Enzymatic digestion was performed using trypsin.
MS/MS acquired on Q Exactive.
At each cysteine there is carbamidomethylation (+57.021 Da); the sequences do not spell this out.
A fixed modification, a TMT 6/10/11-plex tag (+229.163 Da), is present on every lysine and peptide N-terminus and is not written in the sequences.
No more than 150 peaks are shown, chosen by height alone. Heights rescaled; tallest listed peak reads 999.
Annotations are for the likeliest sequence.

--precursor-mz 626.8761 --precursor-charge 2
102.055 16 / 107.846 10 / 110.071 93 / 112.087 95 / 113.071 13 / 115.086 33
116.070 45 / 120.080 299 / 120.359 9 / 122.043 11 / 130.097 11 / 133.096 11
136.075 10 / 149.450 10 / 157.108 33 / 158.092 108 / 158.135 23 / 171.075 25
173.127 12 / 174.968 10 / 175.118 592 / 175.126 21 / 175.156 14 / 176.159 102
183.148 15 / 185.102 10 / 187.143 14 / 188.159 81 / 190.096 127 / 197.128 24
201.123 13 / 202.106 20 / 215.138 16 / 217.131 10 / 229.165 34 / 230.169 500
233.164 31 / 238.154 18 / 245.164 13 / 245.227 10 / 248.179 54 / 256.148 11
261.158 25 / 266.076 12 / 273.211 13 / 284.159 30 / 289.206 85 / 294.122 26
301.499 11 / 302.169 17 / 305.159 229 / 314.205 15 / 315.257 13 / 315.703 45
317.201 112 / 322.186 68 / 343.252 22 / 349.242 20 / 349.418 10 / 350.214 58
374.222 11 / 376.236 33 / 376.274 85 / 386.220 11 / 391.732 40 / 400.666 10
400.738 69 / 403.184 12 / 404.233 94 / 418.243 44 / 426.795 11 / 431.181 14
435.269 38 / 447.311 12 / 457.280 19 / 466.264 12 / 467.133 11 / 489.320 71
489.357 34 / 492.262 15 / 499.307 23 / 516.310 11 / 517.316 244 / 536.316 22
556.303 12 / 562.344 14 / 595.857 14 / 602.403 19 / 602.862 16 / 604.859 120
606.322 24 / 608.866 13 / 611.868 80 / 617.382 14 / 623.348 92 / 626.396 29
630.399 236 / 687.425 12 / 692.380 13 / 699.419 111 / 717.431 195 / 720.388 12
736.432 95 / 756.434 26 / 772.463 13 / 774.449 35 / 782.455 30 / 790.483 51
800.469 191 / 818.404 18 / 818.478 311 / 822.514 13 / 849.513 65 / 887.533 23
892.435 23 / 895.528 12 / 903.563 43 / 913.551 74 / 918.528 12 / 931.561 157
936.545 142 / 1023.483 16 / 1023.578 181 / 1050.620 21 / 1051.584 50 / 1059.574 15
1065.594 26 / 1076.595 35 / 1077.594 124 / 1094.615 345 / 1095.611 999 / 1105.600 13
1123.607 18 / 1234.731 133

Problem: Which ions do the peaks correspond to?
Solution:
175.118,y1
322.186,y2
435.269,y3
536.316,y4
623.348,y5
736.432,y6
849.513,y7
936.545,y8
317.201,b1
404.233,b2
517.316,b3
630.399,b4
717.431,b5
818.478,b6
931.561,b7
157.108,y1-H2O
158.092,y1-NH3
305.159,y2-NH3
418.243,y3-NH3
606.322,y5-NH3
918.528,y8-H2O
386.220,b2-H2O
499.307,b3-H2O
699.419,b5-H2O
800.469,b6-H2O
913.551,b7-H2O
289.206,a1
376.236,a2
489.320,a3
602.403,a4
790.483,a6
903.563,a7
173.127,internal SL-CO
187.143,internal TL-CO
197.128,internal TL-H2O
201.123,internal SL
215.138,internal TL
233.164,internal LF-CO
261.158,internal LF
284.159,internal LST-H2O
302.169,internal LST
314.205,internal SLL
112.087,immonium R-NH3
120.080,immonium F
230.169,cleaved tag

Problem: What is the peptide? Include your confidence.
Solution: SSLLSTLFR 99%

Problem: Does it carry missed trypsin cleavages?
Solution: Missed sites: 0.

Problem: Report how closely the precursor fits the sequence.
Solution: The error is -1.1 ppm, given a calculated m/z of 626.8768.

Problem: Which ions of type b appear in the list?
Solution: b1, b2, b3, b4, b5, b6 and b7.